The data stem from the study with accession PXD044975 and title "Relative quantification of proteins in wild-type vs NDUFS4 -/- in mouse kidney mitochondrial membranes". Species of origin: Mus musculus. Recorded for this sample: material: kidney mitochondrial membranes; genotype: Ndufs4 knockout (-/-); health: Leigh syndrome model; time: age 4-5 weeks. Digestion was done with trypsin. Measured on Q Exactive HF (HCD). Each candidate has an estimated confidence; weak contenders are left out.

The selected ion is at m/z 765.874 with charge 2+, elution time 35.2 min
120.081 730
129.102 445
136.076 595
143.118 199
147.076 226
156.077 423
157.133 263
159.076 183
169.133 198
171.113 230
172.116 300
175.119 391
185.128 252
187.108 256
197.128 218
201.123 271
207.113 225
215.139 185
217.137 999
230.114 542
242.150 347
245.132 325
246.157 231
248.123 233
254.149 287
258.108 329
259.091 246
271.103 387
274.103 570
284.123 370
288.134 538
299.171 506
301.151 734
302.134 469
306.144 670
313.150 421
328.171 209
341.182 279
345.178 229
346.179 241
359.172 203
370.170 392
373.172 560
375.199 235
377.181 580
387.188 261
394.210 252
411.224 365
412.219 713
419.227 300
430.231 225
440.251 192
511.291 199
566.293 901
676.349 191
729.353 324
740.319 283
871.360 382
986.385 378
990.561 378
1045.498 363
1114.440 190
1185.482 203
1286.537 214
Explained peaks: {"156.077": "y1", "271.103": "y2", "370.170": "y3", "566.293": "y5", "729.353": "y6", "1045.498": "y9", "187.108": "b2", "302.134": "b3", "373.172": "b4", "284.123": "b3-H2O", "345.178": "a4", "274.103": "internal-SDA", "387.188": "internal-SDAI", "411.224": "internal-PVVD", "430.231": "internal-ISTQ", "136.076": "Y immonium"}
Ranked matches: {"VSDAISTQYPVVDH": "almost certain, 99%"}
Chemical formula: C67H103N17O24
Monoisotopic mass: 1529.7362 Da
Matched intensity: 29%
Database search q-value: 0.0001
Source protein: Succinate dehydrogenase [ubiquinone] flavoprotein subunit, mitochondrial (Sdha, Q8K2B3)
Species: Mus musculus
Measured neutral mass: 1529.733 Da
Peptide ends: one end was not made by the enzyme
Stretches of unproven order: V1-S2, S6-Q8, P10-V11